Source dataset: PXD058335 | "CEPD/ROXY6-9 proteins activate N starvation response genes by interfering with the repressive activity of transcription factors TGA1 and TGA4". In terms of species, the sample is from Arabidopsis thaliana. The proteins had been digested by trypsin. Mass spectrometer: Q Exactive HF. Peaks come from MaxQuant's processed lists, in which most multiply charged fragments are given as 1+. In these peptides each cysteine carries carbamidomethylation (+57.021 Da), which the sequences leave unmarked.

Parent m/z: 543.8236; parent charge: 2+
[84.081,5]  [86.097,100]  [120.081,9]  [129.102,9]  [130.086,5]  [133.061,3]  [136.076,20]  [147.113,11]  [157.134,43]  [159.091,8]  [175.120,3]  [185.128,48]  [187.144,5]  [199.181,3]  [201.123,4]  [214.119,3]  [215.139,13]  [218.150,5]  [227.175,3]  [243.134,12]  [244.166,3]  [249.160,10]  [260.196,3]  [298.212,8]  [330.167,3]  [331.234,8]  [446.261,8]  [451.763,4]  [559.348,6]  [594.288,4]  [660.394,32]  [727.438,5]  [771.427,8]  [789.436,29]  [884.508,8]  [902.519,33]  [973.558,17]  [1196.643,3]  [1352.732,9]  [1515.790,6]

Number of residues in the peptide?
A total of 10 residues.

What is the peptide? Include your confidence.
LALETIDLAK
Conf.: 99%
Lower-ranked matches: none found

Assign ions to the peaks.
86.10 immonium L/I
185.13 b2
157.13 a2
902.52 y8
660.39 y6
789.44 y7
973.56 y9
215.14 int. TI
243.13 int. LE
147.11 y1
129.10 y1-H2O
771.43 y7-H2O
884.51 y8-H2O
331.23 y3
298.21 b3
446.26 y4
559.35 y5
84.08 immonium K-NH3
187.14 int. TI-CO
130.09 y1-NH3
218.15 y2
201.12 y2-NH3
451.76 y8 2+
330.17 int. TID

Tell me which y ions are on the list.
y1, y2, y3, y4, y5, y6, y7, y8 and y9.

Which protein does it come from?
(thale cress) hypothetical protein (AT9943_LOCUS8299, A0A7G2EEZ1), residues 31 to 40 (not unique: other genes encoding it, 2).

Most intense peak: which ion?
That peak, m/z 86.097, is immonium L/I: the immonium ion of leucine or isoleucine.

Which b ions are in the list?
b2 and b3.